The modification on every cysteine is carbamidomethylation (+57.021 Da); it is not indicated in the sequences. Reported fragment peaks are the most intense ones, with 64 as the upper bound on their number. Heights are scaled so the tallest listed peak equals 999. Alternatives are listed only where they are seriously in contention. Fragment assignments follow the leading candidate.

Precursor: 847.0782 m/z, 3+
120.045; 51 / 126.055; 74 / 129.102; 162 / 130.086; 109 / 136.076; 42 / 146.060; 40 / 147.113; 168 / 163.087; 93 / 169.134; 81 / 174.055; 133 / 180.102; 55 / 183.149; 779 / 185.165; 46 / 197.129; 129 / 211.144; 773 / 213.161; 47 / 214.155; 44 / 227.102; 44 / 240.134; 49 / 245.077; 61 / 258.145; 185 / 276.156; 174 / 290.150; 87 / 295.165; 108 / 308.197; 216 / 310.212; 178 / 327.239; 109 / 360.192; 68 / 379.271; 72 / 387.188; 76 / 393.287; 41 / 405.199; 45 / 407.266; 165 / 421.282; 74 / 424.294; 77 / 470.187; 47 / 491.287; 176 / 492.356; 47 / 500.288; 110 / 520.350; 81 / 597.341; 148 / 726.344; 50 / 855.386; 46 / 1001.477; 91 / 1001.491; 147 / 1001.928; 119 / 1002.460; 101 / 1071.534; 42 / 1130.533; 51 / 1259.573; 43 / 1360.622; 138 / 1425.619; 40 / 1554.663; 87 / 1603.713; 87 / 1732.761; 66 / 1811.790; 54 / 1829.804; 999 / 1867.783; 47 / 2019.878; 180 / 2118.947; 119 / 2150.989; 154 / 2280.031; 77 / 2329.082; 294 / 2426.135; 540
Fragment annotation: 129.102 = y1-H2O, 130.086 = y1-NH3, 147.113 = y1, 183.149 = a2, 185.165 = internal LV-CO, 211.144 = b2, 213.161 = internal LV, 227.102 = internal PE, 245.077 = internal DE, 258.145 = y2-H2O, 276.156 = y2, 290.150 = internal VW(+3.99), 308.197 = b3, 310.212 = internal PLV, 387.188 = y3-H2O, 393.287 = a4, 405.199 = y3, 407.266 = internal PPLV, 421.282 = b4, 470.187 = internal PENE, 492.356 = a5, 500.288 = internal PLVW(+3.99), 520.350 = b5, 597.341 = internal PPLVW(+3.99), 726.344 = internal PRDEVE, 1001.491 = y8, 1001.928 = y16-NH3 2+, 1130.533 = y9, 1259.573 = y10, 1360.622 = y11, 1603.713 = y13, 1732.761 = y14, 1811.790 = y15-H2O, 1829.804 = y15, 2019.878 = y16, 2118.947 = y17, 2329.082 = y19, 2426.135 = y20
Assignment: LPPLVW(+3.99)PENETEEPRDEVEEK [0.90]
PTMs: oxidation to kynurenine on W6 | Theoretical neutral mass: 2538.2126 Da | Error: +0.1 ppm | Intensity explained: 76% | Bond coverage: 15 of 20 | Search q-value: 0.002 | Source protein: Malectin-B (LOC118266598, A0A2H1X361) | Precursor neutral mass: 2538.213 Da

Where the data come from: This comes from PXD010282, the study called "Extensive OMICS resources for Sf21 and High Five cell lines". Species listed for the study: Spodoptera frugiperda and Trichoplusia ni. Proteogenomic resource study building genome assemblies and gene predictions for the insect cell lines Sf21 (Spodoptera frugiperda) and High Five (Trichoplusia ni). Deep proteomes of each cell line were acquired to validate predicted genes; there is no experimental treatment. The proteins underwent trypsin digestion. Peaks come from MaxQuant's processed lists, in which most multiply charged fragments are given as 1+.